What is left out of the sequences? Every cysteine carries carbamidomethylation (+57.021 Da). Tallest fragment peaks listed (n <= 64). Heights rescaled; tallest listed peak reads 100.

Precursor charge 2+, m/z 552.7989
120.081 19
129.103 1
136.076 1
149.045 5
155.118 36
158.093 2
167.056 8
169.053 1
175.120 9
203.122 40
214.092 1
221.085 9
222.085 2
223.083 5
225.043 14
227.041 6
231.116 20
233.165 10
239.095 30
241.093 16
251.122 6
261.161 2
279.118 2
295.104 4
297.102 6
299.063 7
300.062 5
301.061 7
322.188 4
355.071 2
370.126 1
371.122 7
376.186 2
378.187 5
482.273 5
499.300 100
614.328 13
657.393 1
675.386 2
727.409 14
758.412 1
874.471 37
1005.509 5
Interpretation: VMFLDPNIR
ID confidence: 0.99
Next best: -
Modified residues: none; Calculated mass: 1103.5798 Da; Error: +3.2 ppm; Intensity explained: 61%; Backbone bonds with an ion: 6 of 8; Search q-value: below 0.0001; Protein match: CscK, fructokinase (cscK, Q57FQ6); Residues: 151-159; Protein's organism: Brucella abortus; Residues whose order the peaks leave open: P6-I8
Ion assignments:
120.081 19 imm F
129.103 1 unassigned
136.076 1 unassigned
149.045 5 unassigned
155.118 36 unassigned
158.093 2 y1-NH3
167.056 8 unassigned
169.053 1 unassigned
175.120 9 y1
203.122 40 a2
214.092 1 unassigned
221.085 9 unassigned
222.085 2 unassigned
223.083 5 unassigned
225.043 14 unassigned
227.041 6 unassigned
231.116 20 b2
233.165 10 int FL-CO
239.095 30 unassigned
241.093 16 unassigned
251.122 6 int MF-CO
261.161 2 int FL
279.118 2 int MF
295.104 4 unassigned
297.102 6 unassigned
299.063 7 unassigned
300.062 5 unassigned
301.061 7 unassigned
322.188 4 unassigned
355.071 2 unassigned
370.126 1 unassigned
371.122 7 unassigned
376.186 2 int FLD
378.187 5 b3
482.273 5 y4-NH3
499.300 100 y4
614.328 13 y5
657.393 1 unassigned
675.386 2 unassigned
727.409 14 y6
758.412 1 unassigned
874.471 37 y7
1005.509 5 y8

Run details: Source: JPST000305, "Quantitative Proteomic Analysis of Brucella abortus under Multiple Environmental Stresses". The sample was obtained from Brucella abortus. Sample details: strain: 104-M; material: cells. enzyme=trypsin. Mass spectrometer used: Q Exactive.